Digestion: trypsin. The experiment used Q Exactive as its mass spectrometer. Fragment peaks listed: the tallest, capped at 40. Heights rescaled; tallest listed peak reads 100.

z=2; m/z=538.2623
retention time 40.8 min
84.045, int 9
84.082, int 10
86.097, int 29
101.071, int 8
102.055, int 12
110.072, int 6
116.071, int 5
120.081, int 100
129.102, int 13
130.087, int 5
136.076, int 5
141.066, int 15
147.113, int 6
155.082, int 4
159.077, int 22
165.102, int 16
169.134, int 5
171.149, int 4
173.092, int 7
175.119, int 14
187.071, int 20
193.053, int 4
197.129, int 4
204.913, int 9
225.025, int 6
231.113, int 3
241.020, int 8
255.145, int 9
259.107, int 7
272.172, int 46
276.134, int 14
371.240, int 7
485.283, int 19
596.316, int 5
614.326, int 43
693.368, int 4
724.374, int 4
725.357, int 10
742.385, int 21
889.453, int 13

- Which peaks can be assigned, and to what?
  84.045 immonium E-H2O, 101.071 immonium Q, 102.055 immonium E, 120.081 immonium F, 159.077 a(2), 169.134 int. VP-CO, 175.119 y(1), 187.071 b(2), 197.129 int. VP, 255.145 y(2)-NH3, 272.172 y(2), 276.134 int. FQ, 371.240 y(3), 485.283 y(4), 596.316 y(5)-H2O, 614.326 y(5), 724.374 y(6)-H2O, 725.357 y(6)-NH3, 742.385 y(6), 889.453 y(7)

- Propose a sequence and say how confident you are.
  GEFQENVPR
Confidence in the match: 99%